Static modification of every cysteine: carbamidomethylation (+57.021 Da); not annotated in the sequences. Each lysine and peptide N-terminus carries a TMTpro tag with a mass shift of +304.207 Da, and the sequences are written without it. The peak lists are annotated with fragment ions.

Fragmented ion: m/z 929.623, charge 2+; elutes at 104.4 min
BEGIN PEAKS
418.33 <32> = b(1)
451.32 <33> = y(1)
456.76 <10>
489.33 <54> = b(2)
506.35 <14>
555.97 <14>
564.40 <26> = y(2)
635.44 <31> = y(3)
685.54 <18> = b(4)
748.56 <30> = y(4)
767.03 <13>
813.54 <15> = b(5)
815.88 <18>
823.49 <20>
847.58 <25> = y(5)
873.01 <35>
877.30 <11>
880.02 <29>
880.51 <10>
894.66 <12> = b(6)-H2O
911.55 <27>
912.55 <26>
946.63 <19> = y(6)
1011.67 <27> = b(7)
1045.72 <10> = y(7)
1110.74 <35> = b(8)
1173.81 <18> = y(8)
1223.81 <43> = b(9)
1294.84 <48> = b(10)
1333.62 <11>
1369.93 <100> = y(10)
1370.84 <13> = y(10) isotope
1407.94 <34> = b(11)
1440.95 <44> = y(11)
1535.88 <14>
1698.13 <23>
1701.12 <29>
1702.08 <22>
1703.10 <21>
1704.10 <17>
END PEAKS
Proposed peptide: LAPVQVVVLAIK - 0.99
PTMs: only the fixed ones; Chemical formula: C76[13C]14H158N16[15N]4O20; Calculated monoisotopic mass: 1857.2312 Da; Explained intensity: 65%; Organism: Streptomyces formicae; Measured neutral mass: 1857.231 Da; Residues the ladder does not order: P3-V4

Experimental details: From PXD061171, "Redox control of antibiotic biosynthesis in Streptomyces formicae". The material is from Streptomyces formicae. The sample: material: whole-cell biomass; medium: SFM agar; time: 5 days growth. The enzyme used for digestion was trypsin. The fragmentation method was CID, and the measurements were made on Orbitrap Eclipse. Fragment masses are of low resolution, good to about 0.5 m/z.